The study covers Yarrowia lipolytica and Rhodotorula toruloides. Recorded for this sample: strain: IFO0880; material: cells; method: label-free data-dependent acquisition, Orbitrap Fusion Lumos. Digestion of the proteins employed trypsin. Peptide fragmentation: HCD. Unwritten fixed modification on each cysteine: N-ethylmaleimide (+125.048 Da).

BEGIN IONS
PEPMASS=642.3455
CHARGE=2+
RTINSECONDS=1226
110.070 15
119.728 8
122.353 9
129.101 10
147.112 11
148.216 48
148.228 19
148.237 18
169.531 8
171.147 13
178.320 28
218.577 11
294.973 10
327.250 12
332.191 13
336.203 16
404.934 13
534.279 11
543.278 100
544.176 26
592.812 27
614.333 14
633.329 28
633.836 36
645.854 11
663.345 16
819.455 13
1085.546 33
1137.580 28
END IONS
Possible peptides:
* VVHERPAYGQK (99%)
Calculated mass: 1282.6782 Da
Mass error: -1.4 ppm
Bond coverage: 7 of 10
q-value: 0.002
Precursor neutral mass: 1282.676 Da
Termini: one end was not made by the enzyme
Order taken from the database: P6-Y8, G9-Q10
Annotated peaks: imm. H 110.07, y1-H2O 129.10, y1 147.11, a2 171.15, y3 332.19, b3 336.20, y9-H2O 2+ 534.28, y9 2+ 543.28, y10 2+ 592.81, parent-NH3 2+ 633.84, y6 663.35, y7 819.46, y9 1085.55, b10 1137.58